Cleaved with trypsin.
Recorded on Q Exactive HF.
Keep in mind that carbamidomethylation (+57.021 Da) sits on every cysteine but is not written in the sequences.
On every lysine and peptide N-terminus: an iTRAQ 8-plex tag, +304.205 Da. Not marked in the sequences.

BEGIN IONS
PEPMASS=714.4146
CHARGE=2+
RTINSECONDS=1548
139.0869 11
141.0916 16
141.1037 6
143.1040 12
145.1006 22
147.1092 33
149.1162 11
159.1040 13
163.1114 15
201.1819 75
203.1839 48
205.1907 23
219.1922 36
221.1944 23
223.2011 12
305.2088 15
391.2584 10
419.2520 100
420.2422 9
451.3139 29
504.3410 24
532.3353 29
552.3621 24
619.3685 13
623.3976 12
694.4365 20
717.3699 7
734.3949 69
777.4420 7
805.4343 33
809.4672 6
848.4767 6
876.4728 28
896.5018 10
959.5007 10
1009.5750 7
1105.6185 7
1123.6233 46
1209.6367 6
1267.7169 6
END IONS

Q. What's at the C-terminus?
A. It is lysine (K).

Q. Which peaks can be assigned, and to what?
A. 451.3139 = y1+, 552.3621 = y2+, 623.3976 = y3+, 694.4365 = y4+, 809.4672 = y5+, 896.5018 = y6+, 1009.5750 = y7+, 419.2520 = b1+, 532.3353 = b2+, 619.3685 = b3+, 734.3949 = b4+, 805.4343 = b5+, 876.4728 = b6+, 717.3699 = b4-NH3+, 959.5007 = b7-H2O+, 391.2584 = a1+, 504.3410 = a2+, 777.4420 = a5+, 848.4767 = a6+, 305.2088 = tag ion

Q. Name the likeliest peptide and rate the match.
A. NLSDAATK
Estimated probability: 0.99

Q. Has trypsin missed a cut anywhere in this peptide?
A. No, none.

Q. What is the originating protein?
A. Beta-catenin (CTNNB1, A0A2Z4FR65), residues 387 to 394; number of other genes with the same peptide: 1.